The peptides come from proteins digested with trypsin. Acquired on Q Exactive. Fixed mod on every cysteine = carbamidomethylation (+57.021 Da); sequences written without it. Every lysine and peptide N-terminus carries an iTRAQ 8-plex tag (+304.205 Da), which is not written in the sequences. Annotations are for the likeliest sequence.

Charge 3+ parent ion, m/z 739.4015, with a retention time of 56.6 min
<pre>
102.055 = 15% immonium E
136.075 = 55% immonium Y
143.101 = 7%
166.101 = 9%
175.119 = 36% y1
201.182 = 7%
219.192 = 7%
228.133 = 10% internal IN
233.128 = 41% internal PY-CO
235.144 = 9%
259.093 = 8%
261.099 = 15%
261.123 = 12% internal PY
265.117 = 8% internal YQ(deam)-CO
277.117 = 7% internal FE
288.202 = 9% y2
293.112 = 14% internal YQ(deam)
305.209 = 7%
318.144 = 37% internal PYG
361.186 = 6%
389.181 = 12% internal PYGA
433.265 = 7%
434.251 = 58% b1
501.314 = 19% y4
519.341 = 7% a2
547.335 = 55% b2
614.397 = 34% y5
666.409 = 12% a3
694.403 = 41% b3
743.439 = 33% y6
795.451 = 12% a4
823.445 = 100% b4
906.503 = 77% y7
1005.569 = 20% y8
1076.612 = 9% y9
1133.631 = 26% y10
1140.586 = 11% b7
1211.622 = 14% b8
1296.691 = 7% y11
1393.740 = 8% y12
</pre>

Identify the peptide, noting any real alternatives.
ELFEPYGAVYQ(deam)INVLR
Match probability: 99%
Also possible: -

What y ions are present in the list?
y1, y2, y4, y5, y6, y7, y8, y9, y10, y11 and y12.

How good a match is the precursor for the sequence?
The expected m/z is 739.4017, making the error -0.2 ppm.